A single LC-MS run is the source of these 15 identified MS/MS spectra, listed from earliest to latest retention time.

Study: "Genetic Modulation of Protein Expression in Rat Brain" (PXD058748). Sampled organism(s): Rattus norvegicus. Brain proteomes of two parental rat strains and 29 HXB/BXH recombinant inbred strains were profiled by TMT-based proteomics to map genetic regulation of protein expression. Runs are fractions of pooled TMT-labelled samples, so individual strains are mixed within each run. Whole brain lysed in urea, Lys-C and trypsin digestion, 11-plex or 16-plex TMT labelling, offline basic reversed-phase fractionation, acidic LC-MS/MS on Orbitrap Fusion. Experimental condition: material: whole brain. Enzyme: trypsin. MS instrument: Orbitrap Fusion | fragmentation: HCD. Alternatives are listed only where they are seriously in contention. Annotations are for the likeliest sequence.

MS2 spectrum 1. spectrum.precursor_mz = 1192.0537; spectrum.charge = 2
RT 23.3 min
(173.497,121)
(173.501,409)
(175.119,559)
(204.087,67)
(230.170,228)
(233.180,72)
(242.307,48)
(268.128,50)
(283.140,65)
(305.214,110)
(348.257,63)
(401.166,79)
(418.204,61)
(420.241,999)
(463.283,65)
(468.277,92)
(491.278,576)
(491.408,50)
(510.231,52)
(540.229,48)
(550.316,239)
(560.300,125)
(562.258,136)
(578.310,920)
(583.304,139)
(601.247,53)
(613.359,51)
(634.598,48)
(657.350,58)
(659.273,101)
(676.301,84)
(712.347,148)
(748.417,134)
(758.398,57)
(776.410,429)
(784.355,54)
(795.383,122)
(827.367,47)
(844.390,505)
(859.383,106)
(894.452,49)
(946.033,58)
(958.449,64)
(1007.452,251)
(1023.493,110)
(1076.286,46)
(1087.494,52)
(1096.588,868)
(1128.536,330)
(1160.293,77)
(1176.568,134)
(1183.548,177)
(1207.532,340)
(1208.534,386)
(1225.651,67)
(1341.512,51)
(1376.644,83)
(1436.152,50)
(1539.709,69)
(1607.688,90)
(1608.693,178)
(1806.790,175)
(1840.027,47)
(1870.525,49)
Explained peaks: 175.119 y1 | 418.204 y4 | 562.258 y6 | 676.301 y7 | 844.390 y9 | 1007.452 y10 | 1207.532 y12 | 1607.688 y16 | 420.241 b1 | 491.278 b2 | 578.310 b3 | 776.410 b5 | 1176.568 b9 | 1376.644 b11 | 1539.709 b12 | 659.273 y7-NH3 | 827.367 y9-NH3 | 560.300 b3-H2O | 657.350 b4-H2O | 758.398 b5-H2O | 463.283 a2 | 550.316 a3 | 748.417 a5 | 1183.548 precursor-NH3(2+) | 283.140 int PAN | 401.166 int PSTD | 601.247 int PSTDAE | 305.214 tag ion | 1208.534 y12 isotope
Shortlist: {"(tmtpro)-DASPTPSTDAEYPANGSGADR": "99%"}
Theoretical neutral mass: 2382.0896 Da

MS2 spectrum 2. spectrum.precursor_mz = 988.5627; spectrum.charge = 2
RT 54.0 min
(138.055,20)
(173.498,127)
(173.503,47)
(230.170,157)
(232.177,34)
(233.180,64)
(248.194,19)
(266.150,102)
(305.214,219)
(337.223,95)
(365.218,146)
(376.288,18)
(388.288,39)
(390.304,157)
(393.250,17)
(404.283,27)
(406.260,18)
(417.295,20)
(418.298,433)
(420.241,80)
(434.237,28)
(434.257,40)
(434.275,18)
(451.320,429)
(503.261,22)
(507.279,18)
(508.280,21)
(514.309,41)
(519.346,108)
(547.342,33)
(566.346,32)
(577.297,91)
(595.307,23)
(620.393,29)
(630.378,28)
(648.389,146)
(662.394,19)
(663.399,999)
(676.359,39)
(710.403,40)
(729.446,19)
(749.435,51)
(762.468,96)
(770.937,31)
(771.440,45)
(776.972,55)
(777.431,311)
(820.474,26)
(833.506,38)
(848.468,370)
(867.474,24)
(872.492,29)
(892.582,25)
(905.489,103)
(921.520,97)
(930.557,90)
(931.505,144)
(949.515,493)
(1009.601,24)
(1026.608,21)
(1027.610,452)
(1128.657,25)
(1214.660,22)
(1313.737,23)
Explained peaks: 451.320 y1 | 566.346 y2 | 663.399 y3 | 762.468 y4 | 833.506 y5 | 930.557 y6 | 1027.610 y7 | 514.309 y7(2+) | 1128.657 y8 | 418.298 b1 | 519.346 b2 | 648.389 b3 | 777.431 b4 | 848.468 b5 | 949.515 b6 | 1214.660 b9 | 1313.737 b10 | 1009.601 y7-H2O | 630.378 b3-H2O | 931.505 b6-H2O | 390.304 a1 | 620.393 a3 | 749.435 a4 | 820.474 a5 | 921.520 a6 | 266.150 int PPA | 365.218 int PPAV | 577.297 int PPAVPD | 305.214 tag ion
Shortlist: {"(tmtpro)-ITEEATPPAVPDK(tmtpro)": "99%"}
Theoretical neutral mass: 1975.1123 Da

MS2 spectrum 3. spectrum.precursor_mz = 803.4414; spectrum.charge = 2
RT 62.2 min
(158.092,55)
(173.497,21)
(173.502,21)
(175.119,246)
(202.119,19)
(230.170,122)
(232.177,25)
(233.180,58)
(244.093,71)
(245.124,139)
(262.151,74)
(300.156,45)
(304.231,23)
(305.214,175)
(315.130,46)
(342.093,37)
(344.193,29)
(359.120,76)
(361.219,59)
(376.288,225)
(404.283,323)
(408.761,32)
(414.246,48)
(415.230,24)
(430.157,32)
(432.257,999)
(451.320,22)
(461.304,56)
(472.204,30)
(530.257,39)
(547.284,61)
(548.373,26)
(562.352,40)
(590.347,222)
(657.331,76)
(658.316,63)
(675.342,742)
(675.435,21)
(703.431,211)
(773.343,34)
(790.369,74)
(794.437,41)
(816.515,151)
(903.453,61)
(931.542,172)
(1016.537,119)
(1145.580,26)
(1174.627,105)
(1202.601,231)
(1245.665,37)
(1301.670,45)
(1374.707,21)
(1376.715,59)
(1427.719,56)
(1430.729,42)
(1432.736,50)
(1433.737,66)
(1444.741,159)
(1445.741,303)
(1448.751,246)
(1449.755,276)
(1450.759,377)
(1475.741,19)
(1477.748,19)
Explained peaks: 175.119 y1 | 262.151 y2 | 361.219 y3 | 432.257 y4 | 547.284 y5 | 675.342 y6 | 790.369 y7 | 903.453 y8 | 1016.537 y9 | 1145.580 y10 | 1202.601 y11 | 404.283 b1 | 461.304 b2 | 590.347 b3 | 703.431 b4 | 816.515 b5 | 931.542 b6 | 1174.627 b8 | 1245.665 b9 | 158.092 y1-NH3 | 245.124 y2-NH3 | 344.193 y3-NH3 | 414.246 y4-H2O | 415.230 y4-NH3 | 530.257 y5-NH3 | 657.331 y6-H2O | 658.316 y6-NH3 | 773.343 y7-NH3 | 376.288 a1 | 562.352 a3 | 675.435 a4 | 794.437 precursor-H2O(2+) | 244.093 int DQ | 300.156 int GEL | 315.130 int QDA | 359.120 int DQD | 430.157 int DQDA | 472.204 int LDQD | 305.214 tag ion
Shortlist: {"(tmtpro)-VGELLDQDAVSR": "99%"}
Theoretical neutral mass: 1604.8694 Da

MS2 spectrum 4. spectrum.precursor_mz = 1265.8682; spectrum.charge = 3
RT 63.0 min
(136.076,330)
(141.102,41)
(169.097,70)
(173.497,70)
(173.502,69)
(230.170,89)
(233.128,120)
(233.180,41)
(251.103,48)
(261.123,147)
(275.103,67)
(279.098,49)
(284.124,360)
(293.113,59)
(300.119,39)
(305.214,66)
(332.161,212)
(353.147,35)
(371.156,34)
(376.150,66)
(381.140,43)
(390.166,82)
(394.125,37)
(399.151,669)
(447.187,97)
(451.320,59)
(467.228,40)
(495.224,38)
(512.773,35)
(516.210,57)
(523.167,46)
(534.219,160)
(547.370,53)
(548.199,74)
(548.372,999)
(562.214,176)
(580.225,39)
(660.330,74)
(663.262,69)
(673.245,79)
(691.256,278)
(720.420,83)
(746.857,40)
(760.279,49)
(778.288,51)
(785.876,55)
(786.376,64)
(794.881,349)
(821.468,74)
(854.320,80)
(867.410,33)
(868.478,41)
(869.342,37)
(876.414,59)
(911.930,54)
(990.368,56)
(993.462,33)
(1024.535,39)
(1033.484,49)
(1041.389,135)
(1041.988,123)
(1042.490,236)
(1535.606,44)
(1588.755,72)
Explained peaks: 451.320 y1 | 548.372 y2 | 720.420 y4 | 821.468 y5 | 293.113 b2 | 390.166 b3 | 691.256 b6 | 854.320 b7 | 1588.755 y12-CH4SO | 275.103 b2-H2O | 673.245 b6-H2O | 663.262 a6 | 284.124 int PAD | 332.161 int YPA | 371.156 int TGDP | 376.150 int YDP | 394.125 int DDY | 399.151 int PADD | 447.187 int YPAD | 495.224 int PYAY | 523.167 int DDYE | 548.199 int PGDYD | 562.214 int PADDY | 136.076 imm(Y) | 305.214 tag ion
Shortlist: {"(ac)-SYPADDYESETAYDPYAYPGDYDM(ox)HTGDPK(tmtpro)": "90%"}
Theoretical neutral mass: 3794.5691 Da

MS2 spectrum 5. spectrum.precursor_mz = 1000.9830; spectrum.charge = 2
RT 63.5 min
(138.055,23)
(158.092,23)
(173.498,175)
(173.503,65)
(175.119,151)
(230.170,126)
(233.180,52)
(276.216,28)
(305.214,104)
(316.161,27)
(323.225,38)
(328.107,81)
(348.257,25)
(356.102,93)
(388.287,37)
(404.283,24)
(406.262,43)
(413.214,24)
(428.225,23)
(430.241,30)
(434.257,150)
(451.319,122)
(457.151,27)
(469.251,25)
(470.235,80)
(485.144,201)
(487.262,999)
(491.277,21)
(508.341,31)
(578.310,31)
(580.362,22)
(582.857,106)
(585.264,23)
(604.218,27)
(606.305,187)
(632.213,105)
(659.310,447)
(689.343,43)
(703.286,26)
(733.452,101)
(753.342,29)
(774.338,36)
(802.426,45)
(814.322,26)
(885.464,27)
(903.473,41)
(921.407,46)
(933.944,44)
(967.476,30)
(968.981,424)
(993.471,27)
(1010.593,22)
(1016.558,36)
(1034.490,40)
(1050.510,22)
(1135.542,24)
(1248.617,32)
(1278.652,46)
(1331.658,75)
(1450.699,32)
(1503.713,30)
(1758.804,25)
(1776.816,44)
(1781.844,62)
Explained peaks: 175.119 y1 | 430.241 y4 | 487.262 y5 | 659.310 y7 | 774.338 y8 | 921.407 y9 | 1034.490 y10 | 1135.542 y11 | 1248.617 y12 | 434.257 b1 | 491.277 b2 | 606.305 b3 | 753.342 b4 | 967.476 b6 | 158.092 y1-NH3 | 316.161 y3-NH3 | 413.214 y4-NH3 | 469.251 y5-H2O | 470.235 y5-NH3 | 585.264 y6-NH3 | 1331.658 y13-CH4SO | 1503.713 y15-CH4SO | 689.343 b4-CH4SO | 802.426 b5-CH4SO | 903.473 b6-CH4SO | 1016.558 b7-CH4SO | 1278.652 b9-CH4SO | 1450.699 b11-CH4SO | 406.262 a1 | 578.310 a3 | 968.981 precursor-CH4SO(2+) | 305.214 tag ion
Shortlist: {"(tmtpro)-EGDM(ox)LTLFDGDGPSAR": "99%"}
Theoretical neutral mass: 1999.9482 Da

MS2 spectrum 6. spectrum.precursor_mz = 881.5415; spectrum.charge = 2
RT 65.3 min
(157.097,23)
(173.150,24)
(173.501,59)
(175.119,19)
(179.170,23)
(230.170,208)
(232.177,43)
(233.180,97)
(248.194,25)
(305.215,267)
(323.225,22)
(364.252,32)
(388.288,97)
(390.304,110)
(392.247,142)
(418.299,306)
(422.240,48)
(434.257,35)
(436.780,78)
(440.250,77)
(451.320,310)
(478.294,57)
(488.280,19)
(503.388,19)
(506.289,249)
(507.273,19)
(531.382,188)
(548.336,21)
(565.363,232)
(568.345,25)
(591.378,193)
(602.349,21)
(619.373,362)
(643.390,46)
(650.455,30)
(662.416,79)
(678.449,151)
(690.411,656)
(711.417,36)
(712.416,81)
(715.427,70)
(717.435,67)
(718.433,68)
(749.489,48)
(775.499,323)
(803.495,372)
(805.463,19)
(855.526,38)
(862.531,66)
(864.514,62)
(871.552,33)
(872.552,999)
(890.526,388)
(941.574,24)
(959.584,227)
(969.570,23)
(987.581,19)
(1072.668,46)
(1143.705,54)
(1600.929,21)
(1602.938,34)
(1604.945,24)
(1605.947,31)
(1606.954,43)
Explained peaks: 451.320 y1 | 565.363 y2 | 678.449 y3 | 775.499 y4 | 872.552 y5 | 436.780 y5(2+) | 959.584 y6 | 1072.668 y7 | 1143.705 y8 | 392.247 b1 | 506.289 b2 | 619.373 b3 | 690.411 b4 | 803.495 b5 | 890.526 b6 | 987.581 b7 | 548.336 y2-NH3 | 855.526 y5-NH3 | 941.574 y6-H2O | 488.280 b2-H2O | 602.349 b3-NH3 | 969.570 b7-H2O | 364.252 a1 | 478.294 a2 | 591.378 a3 | 662.416 a4 | 862.531 a6 | 422.240 int PPLN | 305.215 tag ion
Shortlist: {"(tmtpro)-SNLALSPPLNK(tmtpro)": "99%"}
Theoretical neutral mass: 1761.0646 Da

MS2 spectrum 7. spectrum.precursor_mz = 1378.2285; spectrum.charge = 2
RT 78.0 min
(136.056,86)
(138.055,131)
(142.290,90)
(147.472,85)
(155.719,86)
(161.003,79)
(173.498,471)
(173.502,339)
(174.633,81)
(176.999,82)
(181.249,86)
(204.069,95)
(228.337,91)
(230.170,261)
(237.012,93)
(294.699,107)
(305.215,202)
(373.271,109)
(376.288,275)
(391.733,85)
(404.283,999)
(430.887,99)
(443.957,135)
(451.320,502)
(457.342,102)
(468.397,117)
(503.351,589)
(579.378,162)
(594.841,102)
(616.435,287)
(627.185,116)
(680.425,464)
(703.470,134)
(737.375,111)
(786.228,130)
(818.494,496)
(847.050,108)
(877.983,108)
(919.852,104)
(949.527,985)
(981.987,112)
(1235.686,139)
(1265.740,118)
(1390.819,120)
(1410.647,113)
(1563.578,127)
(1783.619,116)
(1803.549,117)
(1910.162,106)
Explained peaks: 451.320 y1 | 579.378 y2 | 680.425 y3 | 949.527 y6 | 404.283 b1 | 503.351 b2 | 616.435 b3 | 703.470 b4 | 818.494 b5 | 376.288 a1 | 305.215 tag ion
Shortlist: {"(tmtpro)-VVISDISSEVGTDEAPGDTQK(tmtpro)": "90%"}
Theoretical neutral mass: 2754.4420 Da

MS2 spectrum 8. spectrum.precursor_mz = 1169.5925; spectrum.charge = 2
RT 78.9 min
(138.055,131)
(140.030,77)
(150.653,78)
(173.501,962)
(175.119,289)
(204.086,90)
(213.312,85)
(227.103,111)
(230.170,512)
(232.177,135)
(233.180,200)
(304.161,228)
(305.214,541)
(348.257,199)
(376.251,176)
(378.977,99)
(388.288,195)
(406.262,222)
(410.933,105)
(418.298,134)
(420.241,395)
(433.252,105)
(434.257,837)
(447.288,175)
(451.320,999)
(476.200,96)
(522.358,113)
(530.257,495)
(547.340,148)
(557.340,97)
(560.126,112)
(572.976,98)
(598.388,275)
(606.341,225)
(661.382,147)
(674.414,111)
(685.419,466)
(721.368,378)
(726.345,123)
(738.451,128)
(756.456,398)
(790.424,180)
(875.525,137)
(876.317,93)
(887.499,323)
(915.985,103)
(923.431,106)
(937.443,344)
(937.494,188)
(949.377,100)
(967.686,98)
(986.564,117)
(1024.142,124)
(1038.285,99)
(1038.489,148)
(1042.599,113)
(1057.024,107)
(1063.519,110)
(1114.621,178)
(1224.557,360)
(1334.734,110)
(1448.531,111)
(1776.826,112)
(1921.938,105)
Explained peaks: 451.320 y1 | 598.388 y2 | 685.419 y3 | 756.456 y4 | 887.499 y5 | 986.564 y6 | 1114.621 y7 | 434.257 b1 | 606.341 b3 | 721.368 b4 | 937.443 b6 | 1038.489 b7 | 1224.557 b9 | 738.451 y4-H2O | 406.262 a1 | 305.214 tag ion
Shortlist: {"(tmtpro)-ETADTDTADQVMASFK(tmtpro)": "99%"}
Theoretical neutral mass: 2337.1655 Da

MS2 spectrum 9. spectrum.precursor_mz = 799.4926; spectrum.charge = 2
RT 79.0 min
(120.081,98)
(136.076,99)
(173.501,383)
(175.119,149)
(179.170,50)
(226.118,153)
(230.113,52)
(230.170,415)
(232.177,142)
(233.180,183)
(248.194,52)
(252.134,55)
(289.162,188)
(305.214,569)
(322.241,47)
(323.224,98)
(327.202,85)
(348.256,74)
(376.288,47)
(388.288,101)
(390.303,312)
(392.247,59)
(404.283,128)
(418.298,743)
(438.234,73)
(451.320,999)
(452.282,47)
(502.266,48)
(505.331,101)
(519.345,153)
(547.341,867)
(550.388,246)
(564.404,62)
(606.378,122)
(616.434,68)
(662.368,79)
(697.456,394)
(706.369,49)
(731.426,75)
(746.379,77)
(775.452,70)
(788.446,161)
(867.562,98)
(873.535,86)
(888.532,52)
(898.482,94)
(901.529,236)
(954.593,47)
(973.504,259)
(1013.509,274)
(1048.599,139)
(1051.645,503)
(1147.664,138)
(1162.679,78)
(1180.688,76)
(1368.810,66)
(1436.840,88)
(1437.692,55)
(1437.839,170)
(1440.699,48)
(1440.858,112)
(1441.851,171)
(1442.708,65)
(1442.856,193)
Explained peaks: 451.320 y1 | 550.388 y2 | 697.456 y3 | 867.562 y5 | 954.593 y6 | 1051.645 y7 | 1180.688 y8 | 418.298 b1 | 547.341 b2 | 731.426 b4 | 788.446 b5 | 901.529 b6 | 1048.599 b7 | 1147.664 b8 | 1162.679 y8-H2O | 390.303 a1 | 519.345 a2 | 873.535 a6 | 502.266 int PSGIF | 120.081 imm(F) | 305.214 tag ion
Shortlist: {"(tmtpro)-LEPSGIFVK(tmtpro)": "99%"}
Theoretical neutral mass: 1596.9736 Da

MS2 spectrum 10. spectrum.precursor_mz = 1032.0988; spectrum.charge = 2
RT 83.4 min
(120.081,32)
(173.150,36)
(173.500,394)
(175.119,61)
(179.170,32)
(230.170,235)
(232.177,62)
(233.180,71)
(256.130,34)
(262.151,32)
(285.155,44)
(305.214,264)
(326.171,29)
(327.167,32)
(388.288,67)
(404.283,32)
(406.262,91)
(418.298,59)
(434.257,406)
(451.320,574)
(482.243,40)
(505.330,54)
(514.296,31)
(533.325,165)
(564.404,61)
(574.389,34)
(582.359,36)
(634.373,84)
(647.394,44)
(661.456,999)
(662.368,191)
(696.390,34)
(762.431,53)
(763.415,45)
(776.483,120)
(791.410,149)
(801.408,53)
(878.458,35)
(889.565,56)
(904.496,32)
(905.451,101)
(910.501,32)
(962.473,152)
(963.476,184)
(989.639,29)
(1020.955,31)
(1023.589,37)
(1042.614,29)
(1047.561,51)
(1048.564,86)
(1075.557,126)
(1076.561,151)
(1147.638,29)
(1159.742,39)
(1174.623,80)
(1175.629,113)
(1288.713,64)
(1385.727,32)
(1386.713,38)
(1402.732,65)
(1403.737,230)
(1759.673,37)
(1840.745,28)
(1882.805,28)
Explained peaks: 451.320 y1 | 564.404 y2 | 661.456 y3 | 776.483 y4 | 889.565 y5 | 434.257 b1 | 533.325 b2 | 662.368 b3 | 791.410 b4 | 905.451 b5 | 962.473 b6 | 1075.557 b7 | 1174.623 b8 | 1402.732 b10 | 406.262 a1 | 505.330 a2 | 634.373 a3 | 763.415 a4 | 1047.561 a7 | 1023.589 precursor-NH3(2+) | 285.155 int NGI | 326.171 int LDP | 305.214 tag ion | 963.476 b6 isotope | 1076.561 b7 isotope | 1175.629 b8 isotope
Shortlist: {"(tmtpro)-EVEENGIVLDPLK(tmtpro)": "99%"}
Theoretical neutral mass: 2062.1807 Da

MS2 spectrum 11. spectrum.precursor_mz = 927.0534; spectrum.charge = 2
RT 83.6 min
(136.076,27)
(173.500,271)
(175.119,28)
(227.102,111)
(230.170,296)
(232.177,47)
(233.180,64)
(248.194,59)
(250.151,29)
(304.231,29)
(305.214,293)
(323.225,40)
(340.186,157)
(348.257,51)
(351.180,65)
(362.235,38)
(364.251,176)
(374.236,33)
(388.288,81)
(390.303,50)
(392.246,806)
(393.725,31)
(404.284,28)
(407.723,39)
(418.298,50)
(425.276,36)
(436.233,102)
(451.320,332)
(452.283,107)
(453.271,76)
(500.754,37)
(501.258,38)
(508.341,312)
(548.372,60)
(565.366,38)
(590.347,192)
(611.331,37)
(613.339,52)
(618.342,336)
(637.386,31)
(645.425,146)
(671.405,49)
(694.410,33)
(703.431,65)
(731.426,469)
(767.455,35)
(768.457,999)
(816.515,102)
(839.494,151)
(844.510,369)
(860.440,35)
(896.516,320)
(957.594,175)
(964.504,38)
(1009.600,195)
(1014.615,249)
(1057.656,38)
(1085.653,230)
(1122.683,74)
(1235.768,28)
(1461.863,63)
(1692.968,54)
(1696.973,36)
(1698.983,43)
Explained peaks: 451.320 y1 | 508.341 y2 | 671.405 y3 | 768.457 y4 | 839.494 y5 | 896.516 y6 | 1009.600 y7 | 1122.683 y8 | 1235.768 y9 | 1461.863 y11 | 392.246 b1 | 618.342 b3 | 731.426 b4 | 844.510 b5 | 957.594 b6 | 1014.615 b7 | 1085.653 b8 | 364.251 a1 | 590.347 a3 | 703.431 a4 | 816.515 a5 | 1057.656 a8 | 227.102 int PE | 340.186 int PEL | 453.271 int PELL | 136.076 imm(Y) | 305.214 tag ion
Shortlist: {"(tmtpro)-SPELLLGAPYGK(tmtpro)": "99%"}
Theoretical neutral mass: 1852.0955 Da

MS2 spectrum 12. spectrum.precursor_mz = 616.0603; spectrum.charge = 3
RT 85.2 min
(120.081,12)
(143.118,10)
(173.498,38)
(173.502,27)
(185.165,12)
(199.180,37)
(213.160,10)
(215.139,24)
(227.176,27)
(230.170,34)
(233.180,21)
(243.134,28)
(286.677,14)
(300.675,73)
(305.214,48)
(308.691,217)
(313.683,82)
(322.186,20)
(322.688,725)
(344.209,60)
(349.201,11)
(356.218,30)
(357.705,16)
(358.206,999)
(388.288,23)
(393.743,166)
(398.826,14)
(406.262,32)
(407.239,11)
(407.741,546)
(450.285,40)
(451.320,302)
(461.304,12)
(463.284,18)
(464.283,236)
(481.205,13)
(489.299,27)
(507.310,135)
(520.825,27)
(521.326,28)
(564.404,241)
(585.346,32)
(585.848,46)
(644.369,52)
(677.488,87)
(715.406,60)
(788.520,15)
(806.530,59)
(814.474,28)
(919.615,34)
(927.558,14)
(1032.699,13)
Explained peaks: 451.320 y1 | 564.404 y2 | 677.488 y3 | 806.530 y4 | 919.615 y5 | 1032.699 y6 | 406.262 b1 | 507.310 b2 | 644.369 b3 | 322.688 b3(2+) | 715.406 b4 | 358.206 b4(2+) | 814.474 b5 | 407.741 b5(2+) | 927.558 b6 | 464.283 b6(2+) | 520.825 b7(2+) | 585.346 b8(2+) | 788.520 y4-H2O | 489.299 b2-H2O | 313.683 b3-H2O(2+) | 349.201 b4-H2O(2+) | 185.165 int VL-CO | 199.180 int LL-CO | 213.160 int VL | 215.139 int LE-CO | 227.176 int LL | 243.134 int LE | 356.218 int LLE | 305.214 tag ion | 521.326 b7(2+) isotope | 585.848 b8(2+) isotope
Shortlist: {"(tmtpro)-TTHAVLLEIIK(tmtpro)": "99%"}
Theoretical neutral mass: 1845.1585 Da

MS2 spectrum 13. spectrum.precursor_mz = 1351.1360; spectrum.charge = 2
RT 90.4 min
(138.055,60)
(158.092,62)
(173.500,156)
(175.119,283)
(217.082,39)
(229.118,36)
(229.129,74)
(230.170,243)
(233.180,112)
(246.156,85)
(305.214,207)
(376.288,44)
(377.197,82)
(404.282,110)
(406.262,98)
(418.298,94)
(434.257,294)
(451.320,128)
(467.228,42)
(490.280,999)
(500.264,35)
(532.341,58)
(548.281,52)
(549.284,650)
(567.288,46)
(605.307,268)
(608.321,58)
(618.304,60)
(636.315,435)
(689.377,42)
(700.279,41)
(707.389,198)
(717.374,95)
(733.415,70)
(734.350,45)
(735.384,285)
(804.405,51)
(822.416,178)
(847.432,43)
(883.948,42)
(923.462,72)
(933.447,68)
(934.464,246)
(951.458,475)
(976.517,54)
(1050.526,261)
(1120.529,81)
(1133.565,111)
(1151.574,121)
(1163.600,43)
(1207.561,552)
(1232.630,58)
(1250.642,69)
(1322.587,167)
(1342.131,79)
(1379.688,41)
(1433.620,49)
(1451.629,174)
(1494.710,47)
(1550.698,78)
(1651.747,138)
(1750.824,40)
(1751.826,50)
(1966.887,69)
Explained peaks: 175.119 y1 | 246.156 y2 | 377.197 y3 | 490.280 y4 | 605.307 y5 | 734.350 y6 | 847.432 y7 | 934.464 y8 | 1120.529 y10 | 1207.561 y11 | 1322.587 y12 | 1451.629 y13 | 1550.698 y14 | 1651.747 y15 | 1750.824 y16 | 1966.887 y18 | 434.257 b1 | 549.284 b2 | 636.315 b3 | 735.384 b4 | 822.416 b5 | 951.458 b6 | 1050.526 b7 | 1151.574 b8 | 1250.642 b9 | 1379.688 b10 | 1494.710 b11 | 158.092 y1-NH3 | 229.129 y2-NH3 | 1433.620 y13-H2O | 618.304 b3-H2O | 717.374 b4-H2O | 804.405 b5-H2O | 933.447 b6-H2O | 1133.565 b8-H2O | 1232.630 b9-H2O | 406.262 a1 | 608.321 a3 | 707.389 a4 | 923.462 a6 | 1342.131 precursor-H2O(2+) | 217.082 int SE | 229.118 int EV | 305.214 tag ion | 1751.826 y16 isotope
Shortlist: {"(tmtpro)-EDSVSEVTVEDSGESLEDLMAR": "99%"}
Theoretical neutral mass: 2700.2608 Da

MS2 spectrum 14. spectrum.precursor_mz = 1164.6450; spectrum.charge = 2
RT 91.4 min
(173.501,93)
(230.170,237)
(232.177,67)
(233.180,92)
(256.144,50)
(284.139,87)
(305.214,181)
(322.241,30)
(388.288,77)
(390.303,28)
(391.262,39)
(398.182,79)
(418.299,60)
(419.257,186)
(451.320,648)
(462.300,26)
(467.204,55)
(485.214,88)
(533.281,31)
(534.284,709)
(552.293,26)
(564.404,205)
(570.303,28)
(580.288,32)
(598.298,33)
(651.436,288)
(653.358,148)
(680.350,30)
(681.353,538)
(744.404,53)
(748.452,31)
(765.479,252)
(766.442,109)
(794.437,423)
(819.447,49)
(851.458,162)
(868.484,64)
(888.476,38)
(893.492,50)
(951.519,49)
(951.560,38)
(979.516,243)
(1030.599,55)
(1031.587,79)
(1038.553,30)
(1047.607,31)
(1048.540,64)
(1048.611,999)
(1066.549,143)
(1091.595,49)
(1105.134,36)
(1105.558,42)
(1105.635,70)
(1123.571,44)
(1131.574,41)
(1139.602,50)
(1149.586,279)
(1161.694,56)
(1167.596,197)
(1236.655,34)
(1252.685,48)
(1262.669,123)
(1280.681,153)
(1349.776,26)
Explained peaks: 451.320 y1 | 564.404 y2 | 651.436 y3 | 765.479 y4 | 951.560 y5 | 1048.611 y6 | 1161.694 y7 | 1349.776 y9 | 419.257 b1 | 534.284 b2 | 681.353 b3 | 794.437 b4 | 851.458 b5 | 979.516 b6 | 1066.549 b7 | 1167.596 b8 | 1280.681 b9 | 748.452 y4-NH3 | 1030.599 y6-H2O | 1031.587 y6-NH3 | 1048.540 b7-H2O | 1149.586 b8-H2O | 1262.669 b9-H2O | 391.262 a1 | 653.358 a3 | 766.442 a4 | 951.519 a6 | 1038.553 a7 | 1139.602 a8 | 1252.685 a9 | 256.144 int PW-CO | 284.139 int PW | 398.182 int PWN | 485.214 int PWNS | 598.298 int PWNSL | 305.214 tag ion
Shortlist: {"(tmtpro)-NDFIGQSTIPWNSLK(tmtpro)": "99%"}
Theoretical neutral mass: 2327.2771 Da

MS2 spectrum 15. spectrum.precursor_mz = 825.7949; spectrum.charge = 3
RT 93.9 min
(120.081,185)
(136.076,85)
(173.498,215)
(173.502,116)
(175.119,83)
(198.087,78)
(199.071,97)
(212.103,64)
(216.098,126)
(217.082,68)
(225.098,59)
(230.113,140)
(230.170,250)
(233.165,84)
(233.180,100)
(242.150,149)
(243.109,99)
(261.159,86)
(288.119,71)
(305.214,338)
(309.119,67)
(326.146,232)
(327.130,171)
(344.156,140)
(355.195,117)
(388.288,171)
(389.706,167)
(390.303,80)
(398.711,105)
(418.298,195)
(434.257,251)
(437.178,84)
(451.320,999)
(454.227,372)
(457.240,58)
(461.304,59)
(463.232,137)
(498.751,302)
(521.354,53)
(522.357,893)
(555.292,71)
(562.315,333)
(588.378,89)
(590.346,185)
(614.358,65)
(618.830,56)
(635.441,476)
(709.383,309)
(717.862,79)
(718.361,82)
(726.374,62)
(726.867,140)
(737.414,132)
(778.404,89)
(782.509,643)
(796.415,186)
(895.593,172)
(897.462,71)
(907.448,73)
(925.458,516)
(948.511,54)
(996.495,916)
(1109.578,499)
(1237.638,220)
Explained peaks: 451.320 y1 | 522.357 y2 | 635.441 y3 | 782.509 y4 | 895.593 y5 | 434.257 b1 | 562.315 b2 | 709.383 b3 | 796.415 b4 | 925.458 b5 | 996.495 b6 | 1109.578 b7 | 1237.638 b8 | 778.404 b4-H2O | 907.448 b5-H2O | 897.462 a5 | 198.087 int NT-H2O | 199.071 int SE-H2O | 212.103 int TQ-H2O | 216.098 int NT | 217.082 int SE | 230.113 int TQ | 233.165 int IF-CO | 242.150 int LQ | 243.109 int QN | 261.159 int IF | 288.119 int SEA | 326.146 int QNT-H2O | 344.156 int QNT | 457.240 int LQNT | 120.081 imm(F) | 305.214 tag ion
Shortlist: {"(tmtpro)-EQFSEALQNTQIFLAK(tmtpro)": "99%"}
Theoretical neutral mass: 2474.3666 Da